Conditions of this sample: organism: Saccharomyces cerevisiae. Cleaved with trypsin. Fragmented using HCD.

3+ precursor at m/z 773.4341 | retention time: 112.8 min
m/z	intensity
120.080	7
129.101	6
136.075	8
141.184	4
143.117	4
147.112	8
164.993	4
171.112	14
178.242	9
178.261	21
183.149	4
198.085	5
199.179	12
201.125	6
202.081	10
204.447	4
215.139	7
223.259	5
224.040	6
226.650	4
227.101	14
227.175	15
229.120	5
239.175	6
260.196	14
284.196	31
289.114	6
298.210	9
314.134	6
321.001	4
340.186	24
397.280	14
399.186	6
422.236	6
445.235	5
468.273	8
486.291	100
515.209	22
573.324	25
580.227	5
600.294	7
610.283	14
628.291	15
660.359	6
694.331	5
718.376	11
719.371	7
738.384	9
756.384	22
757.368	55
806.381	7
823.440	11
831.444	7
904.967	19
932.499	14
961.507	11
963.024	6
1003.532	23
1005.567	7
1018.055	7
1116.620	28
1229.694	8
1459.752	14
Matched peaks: 147.11 y1, 718.38 y6, 831.44 y7, 932.50 y8, 1003.53 y9, 1116.62 y10, 1229.69 y11, 1459.75 y13, 823.44 y15²⁺, 904.97 y16²⁺, 961.51 y17²⁺, 1018.06 y18²⁺, 171.11 b2, 284.20 b3, 397.28 b4, 129.10 y1-H2O, 143.12 a2, 298.21 internal AIL, 136.08 imm. Y
Best candidate: VAILIYSVDDIIATLAENEKK
Probability: 99%
Molecular formula: C105H176N24O34; Theoretical neutral mass: 2317.2781 Da; Mass error: +1.0 ppm; Share of listed intensity explained: 31%; Bonds covered: 13 of 20; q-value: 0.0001; Neutral mass: 2317.280 Da; Residues the ladder does not order: V1-A2, S7-V8, A16-K20